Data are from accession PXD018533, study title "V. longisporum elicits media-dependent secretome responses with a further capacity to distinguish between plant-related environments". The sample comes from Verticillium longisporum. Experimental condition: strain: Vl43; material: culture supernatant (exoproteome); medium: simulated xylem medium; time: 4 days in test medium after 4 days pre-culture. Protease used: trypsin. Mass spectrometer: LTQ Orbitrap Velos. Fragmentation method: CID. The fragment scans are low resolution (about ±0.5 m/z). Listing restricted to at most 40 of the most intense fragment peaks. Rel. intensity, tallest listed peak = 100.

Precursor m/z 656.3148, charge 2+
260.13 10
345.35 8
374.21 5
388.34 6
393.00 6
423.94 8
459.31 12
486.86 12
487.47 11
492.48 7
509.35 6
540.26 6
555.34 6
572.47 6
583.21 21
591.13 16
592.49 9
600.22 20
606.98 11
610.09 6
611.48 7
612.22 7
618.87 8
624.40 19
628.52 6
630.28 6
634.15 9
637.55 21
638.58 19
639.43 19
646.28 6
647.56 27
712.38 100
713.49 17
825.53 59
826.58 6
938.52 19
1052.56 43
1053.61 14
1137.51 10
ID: VC[Carbamidomethyl]NLIGM[Dioxidation]M[Oxidation]GLR (probable, 90%)
PTMs: carbamidomethylation on C2, dioxidation on M7 and oxidation on M8 | Chemical formula: C52H94N16O17S3 | Monoisotopic mass: 1310.6145 Da | Mass error: +0.4 ppm | Share of listed intensity explained: 66% | Backbone bonds with an ion: 8 of 10 | Precursor neutral mass: 1310.615 Da | Order not shown by the fragments: G6-M7, G9-L10
Fragment annotation: 712.38 is y6, 825.53 is y7, 1052.56 is y9, 647.56 is precursor-H2O 2+, 583.21 is b5-NH3, 600.22 is b5, 938.52 is y8, 713.49 is y6 isotope, 1053.61 is y9 isotope, 459.31 is a4, 487.47 is b4, 606.98 is y10 2+, 1137.51 is b10, 260.13 is b2, 345.35 is y3, 492.48 is y4, 572.47 is a5, 826.58 is y7 isotope, 374.21 is b3